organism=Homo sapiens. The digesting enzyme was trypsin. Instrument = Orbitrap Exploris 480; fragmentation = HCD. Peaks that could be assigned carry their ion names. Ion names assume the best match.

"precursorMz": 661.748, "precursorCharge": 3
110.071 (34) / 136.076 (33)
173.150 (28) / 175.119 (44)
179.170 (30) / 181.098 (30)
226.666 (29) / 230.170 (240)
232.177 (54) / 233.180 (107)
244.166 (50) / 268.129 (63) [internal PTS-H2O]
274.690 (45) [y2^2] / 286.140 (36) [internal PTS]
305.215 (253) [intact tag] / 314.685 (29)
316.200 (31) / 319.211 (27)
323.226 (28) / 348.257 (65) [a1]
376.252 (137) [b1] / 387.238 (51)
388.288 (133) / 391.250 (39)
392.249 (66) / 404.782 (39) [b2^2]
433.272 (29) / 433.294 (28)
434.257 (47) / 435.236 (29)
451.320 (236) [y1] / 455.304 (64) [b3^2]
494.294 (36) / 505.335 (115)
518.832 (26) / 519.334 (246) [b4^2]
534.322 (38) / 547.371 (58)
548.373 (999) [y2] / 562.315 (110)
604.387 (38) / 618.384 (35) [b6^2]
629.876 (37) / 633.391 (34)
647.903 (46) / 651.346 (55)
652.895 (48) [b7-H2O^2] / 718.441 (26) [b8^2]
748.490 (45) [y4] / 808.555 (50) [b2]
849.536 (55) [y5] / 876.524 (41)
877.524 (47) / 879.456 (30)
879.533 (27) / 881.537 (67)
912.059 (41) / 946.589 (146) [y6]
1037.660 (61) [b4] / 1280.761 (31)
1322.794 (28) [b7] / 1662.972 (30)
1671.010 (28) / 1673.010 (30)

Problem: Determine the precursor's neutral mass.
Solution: M = (m/z − 1.00728) × 3 = 1982.222 Da.

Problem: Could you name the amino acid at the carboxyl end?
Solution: The residue is lysine (K).

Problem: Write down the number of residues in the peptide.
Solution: 10 residues.

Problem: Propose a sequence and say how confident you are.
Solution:
1) [+304.2071]-AK[+304.2071]TQPTSLPK[+304.2071] [99%]

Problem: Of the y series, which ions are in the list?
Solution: y1, y2, y4, y5 and y6.

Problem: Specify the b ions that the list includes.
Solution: b1, b2, b3, b4, b6, b7 and b8.